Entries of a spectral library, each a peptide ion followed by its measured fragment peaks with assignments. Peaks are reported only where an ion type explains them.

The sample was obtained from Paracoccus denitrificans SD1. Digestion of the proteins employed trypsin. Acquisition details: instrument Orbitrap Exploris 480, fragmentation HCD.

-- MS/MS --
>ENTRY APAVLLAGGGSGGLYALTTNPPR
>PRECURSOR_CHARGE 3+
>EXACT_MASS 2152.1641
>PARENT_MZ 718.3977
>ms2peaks
175.119 26 y(1)
215.139 12 int(LT)
235.107 15 int(YA)
240.133 12 b(3)
339.201 17 b(4)
352.197 16 y(3)-NH3
369.223 69 y(3)
381.249 14 int(PAVL)
452.286 16 b(5)
483.267 32 y(4)
565.373 22 b(6)
584.315 44 y(5)
636.407 16 b(7)
685.362 100 y(6)
798.447 82 y(7)
869.483 68 y(8)
990.529 10 b(13)-H2O
1008.546 51 b(13)
1032.547 47 y(9)
1121.629 50 b(14)
Posterior probability: 0.99

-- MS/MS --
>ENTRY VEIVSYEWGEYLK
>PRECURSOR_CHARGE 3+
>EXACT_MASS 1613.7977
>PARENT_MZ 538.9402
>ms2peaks
129.102 19 y(1)-H2O
136.076 100 Imm-Y
147.113 26 y(1)
159.092 76 Imm-W
201.124 23 a(2)
229.118 41 b(2)
260.198 8 y(2)
324.189 7 b(3)-H2O
342.202 24 b(3)
350.135 19 int(GEY)
389.691 18 y(6)-NH3^2
423.259 16 y(3)
609.325 60 y(5)
795.402 53 y(6)
Posterior probability: 0.99

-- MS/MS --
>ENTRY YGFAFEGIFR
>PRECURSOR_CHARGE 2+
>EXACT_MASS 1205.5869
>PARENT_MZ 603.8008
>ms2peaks
86.097 15 Imm-L/I
102.056 2 Imm-E
120.081 100 Imm-F
136.076 65 Imm-Y
175.119 13 y(1)
177.102 3 int(GF-CO)
191.118 10 int(FA-CO)
193.097 7 a(2)
205.098 3 int(GF)
219.113 9 int(FA)
221.092 21 b(2)
276.134 6 int(GFA)
277.117 2 int(FE)
305.161 4 y(2)-NH3
322.188 6 y(2)
368.160 17 b(3)
411.202 4 a(4)
435.275 3 y(3)
439.197 3 b(4)
492.293 27 y(4)
621.334 27 y(5)
768.403 52 y(6)
839.441 51 y(7)
986.508 14 y(8)
1043.530 27 y(9)
Posterior probability: 0.99

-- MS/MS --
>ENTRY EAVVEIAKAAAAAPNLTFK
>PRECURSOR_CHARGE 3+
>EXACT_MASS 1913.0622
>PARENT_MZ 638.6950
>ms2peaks
143.082 11 int(AA)
147.113 13 y(1)
173.092 34 a(2)
183.076 22 b(2)-H2O
200.139 25 int(AK)
201.087 59 b(2)
201.124 11 int(VE-CO)
212.103 12 int(PN)
229.118 23 int(VE)
282.144 17 b(3)-H2O
294.182 11 y(2)
300.154 22 b(3)
325.187 9 int(PNL)
328.188 10 int(VVE)
360.208 30 y(6)^2
381.214 17 b(4)-H2O
395.228 17 y(3)
510.256 18 b(5)-H2O
601.851 13 y(12)^2
623.343 9 b(6)-H2O
719.408 100 y(6)
758.430 20 y(15)^2
790.445 38 y(7)
807.966 20 y(16)^2
861.483 42 y(8)
893.509 12 b(9)-H2O
932.520 31 y(9)
1003.556 33 y(10)
1074.595 40 y(11)
Posterior probability: 0.99